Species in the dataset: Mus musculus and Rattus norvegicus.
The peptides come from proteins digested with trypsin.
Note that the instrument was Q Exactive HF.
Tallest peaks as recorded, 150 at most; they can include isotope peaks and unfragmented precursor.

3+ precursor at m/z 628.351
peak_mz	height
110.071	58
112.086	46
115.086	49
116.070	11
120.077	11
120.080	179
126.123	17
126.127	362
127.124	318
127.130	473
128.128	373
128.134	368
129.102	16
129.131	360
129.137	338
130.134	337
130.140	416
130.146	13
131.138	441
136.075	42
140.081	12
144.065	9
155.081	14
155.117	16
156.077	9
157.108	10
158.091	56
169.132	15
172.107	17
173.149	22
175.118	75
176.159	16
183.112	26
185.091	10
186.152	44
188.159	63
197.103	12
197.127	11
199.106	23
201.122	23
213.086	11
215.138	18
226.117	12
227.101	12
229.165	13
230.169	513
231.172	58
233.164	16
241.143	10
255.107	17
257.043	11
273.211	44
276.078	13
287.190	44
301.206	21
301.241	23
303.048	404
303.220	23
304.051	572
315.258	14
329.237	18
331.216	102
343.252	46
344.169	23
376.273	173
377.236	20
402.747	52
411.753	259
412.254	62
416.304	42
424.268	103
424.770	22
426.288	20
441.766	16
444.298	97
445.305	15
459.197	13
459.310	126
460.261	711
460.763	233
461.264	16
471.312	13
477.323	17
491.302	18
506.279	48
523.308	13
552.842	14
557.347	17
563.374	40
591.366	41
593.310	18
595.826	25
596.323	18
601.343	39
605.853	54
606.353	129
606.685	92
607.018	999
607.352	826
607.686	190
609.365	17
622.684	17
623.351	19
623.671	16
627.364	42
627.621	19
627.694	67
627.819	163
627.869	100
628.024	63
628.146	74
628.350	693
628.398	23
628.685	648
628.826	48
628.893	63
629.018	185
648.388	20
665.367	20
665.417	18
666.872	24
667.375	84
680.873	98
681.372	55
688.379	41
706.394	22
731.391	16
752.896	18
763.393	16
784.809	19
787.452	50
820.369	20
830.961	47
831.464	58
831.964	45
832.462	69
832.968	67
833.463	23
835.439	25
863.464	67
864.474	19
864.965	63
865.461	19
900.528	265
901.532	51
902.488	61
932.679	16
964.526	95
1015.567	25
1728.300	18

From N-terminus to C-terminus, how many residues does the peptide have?
Residues: 12.

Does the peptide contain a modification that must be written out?
Yes, the peptide is modified: a TMT 6/10/11-plex tag on the N-terminus, oxidation on M11 and a TMT 6/10/11-plex tag on K12.

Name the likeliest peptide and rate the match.
[TMT6plex]-TLFGRDLVNDM[Oxidation]K[TMT6plex]
P(correct): 99%

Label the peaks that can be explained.
112.09 (immonium R-17) | 120.08 (immonium F) | 126.12 (reporter) | 126.13 (reporter) | 127.12 (reporter) | 127.13 (reporter) | 128.13 (reporter) | 128.13 (reporter) | 129.13 (reporter) | 129.14 (reporter) | 130.13 (reporter) | 130.14 (reporter) | 130.15 (reporter) | 131.14 (reporter) | 230.17 (cleaved tag) | 231.17 (cleaved tag iso1) | 303.22 (a1) | 331.22 (b1) | 376.27 (y1) | 402.75 (b5^2) | 416.30 (a2) | 426.29 (b2-18) | 444.30 (b2) | 445.31 (b2 iso1) | 459.31 (y2-64) | 460.26 (b6^2) | 460.76 (b6^2 iso1) | 461.26 (b6^2 iso2) | 506.28 (y2-17) | 523.31 (y2) | 563.37 (a3) | 591.37 (b3) | 607.02 (prec-64^3) | 607.35 (prec-64^3 iso1) | 607.69 (prec-64^3 iso2) | 628.35 (prec^3) | 628.69 (prec^3 iso1) | 629.02 (prec^3 iso2) | 648.39 (b4) | 680.87 (b10^2) | 681.37 (b10^2 iso1) | 688.38 (y4-64) | 900.53 (y6-64) | 901.53 (y6-64 iso1) | 902.49 (b6-17) | 964.53 (y6) | 1015.57 (b7-17)

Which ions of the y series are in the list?
y1, y2 and y6.